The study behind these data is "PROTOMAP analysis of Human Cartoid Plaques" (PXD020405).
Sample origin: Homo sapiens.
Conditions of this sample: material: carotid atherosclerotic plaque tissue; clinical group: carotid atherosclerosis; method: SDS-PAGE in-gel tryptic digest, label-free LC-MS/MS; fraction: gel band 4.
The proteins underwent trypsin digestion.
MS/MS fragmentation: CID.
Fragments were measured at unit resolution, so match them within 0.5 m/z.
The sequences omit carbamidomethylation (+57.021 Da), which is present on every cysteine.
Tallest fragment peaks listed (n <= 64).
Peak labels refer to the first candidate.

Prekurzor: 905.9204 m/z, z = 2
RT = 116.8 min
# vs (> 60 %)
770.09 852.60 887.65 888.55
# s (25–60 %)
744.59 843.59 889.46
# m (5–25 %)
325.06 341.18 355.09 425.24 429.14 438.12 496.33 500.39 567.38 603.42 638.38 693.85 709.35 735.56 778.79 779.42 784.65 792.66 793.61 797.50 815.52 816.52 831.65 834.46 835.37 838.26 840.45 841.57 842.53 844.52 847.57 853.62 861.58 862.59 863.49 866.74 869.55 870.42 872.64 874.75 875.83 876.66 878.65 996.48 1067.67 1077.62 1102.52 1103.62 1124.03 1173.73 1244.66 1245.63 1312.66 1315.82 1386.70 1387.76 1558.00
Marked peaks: 425.24: y4 | 496.33: y5 +A | 567.38: y6 +A | 638.38: y7 +A | 709.35: y8 +A | 838.26: y9 +E | 996.48: y11 +GT | 1067.67: y12 +A | 500.39: b5 | 744.59: b7 +DE | 815.52: b8 +A | 872.64: b9 +G | 1102.52: b11 +TE | 1173.73: b12 +A | 1244.66: b13 +A | 1315.82: b14 +A | 1386.70: b15 +A | 797.50: b8-H2O | 816.52: b8 13C | 1103.62: b11 13C | 1245.63: b13 13C | 1387.76: b15 13C
Top candidate: ATLDVDEAGTEAAAATSFA
Est. probability: 0.99
Competing matches: none found
PTMs: none
Chemical formula: C76H119N19O32
Precursor mass error: -0.3 ppm
Intensity explained: 26%
Bond coverage: 10 of 18
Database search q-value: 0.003
Protein's organism: Homo sapiens
Cleavage: one end was not made by the enzyme
Residues the ladder does not order: A1-V5, D6-E7, T16-A19